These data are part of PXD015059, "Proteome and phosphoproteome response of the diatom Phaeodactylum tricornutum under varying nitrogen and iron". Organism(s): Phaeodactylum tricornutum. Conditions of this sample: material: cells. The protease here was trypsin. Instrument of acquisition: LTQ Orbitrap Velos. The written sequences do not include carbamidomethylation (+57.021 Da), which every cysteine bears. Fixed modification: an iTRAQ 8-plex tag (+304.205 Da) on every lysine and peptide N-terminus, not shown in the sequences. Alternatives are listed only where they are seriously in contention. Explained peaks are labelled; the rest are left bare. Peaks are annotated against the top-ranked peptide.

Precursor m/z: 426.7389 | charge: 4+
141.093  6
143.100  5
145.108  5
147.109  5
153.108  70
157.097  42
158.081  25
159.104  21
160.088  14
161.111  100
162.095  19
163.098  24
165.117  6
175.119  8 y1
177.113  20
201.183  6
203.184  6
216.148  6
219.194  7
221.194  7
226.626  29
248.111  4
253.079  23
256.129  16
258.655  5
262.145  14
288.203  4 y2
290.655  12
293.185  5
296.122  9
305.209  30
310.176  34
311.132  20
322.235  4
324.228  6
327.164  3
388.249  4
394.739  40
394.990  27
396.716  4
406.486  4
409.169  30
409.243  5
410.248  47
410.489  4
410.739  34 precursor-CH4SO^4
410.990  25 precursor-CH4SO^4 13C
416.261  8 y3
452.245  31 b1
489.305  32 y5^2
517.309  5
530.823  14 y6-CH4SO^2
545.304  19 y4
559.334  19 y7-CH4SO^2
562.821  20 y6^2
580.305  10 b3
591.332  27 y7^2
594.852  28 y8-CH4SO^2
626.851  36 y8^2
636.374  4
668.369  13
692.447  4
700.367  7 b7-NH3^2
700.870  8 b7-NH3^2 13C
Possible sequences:
* M(ox)AGM(ox)KEQLR | confident, 99%
Modified residues: oxidation on M1 and oxidation on M4; Molecular formula: C57[13C]14H126N20[15N]2O21S2; Precursor error: -3.2 ppm; Cleavages seen: 8 of 8; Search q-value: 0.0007; Neutral mass: 1702.926 Da; Order taken from the database: none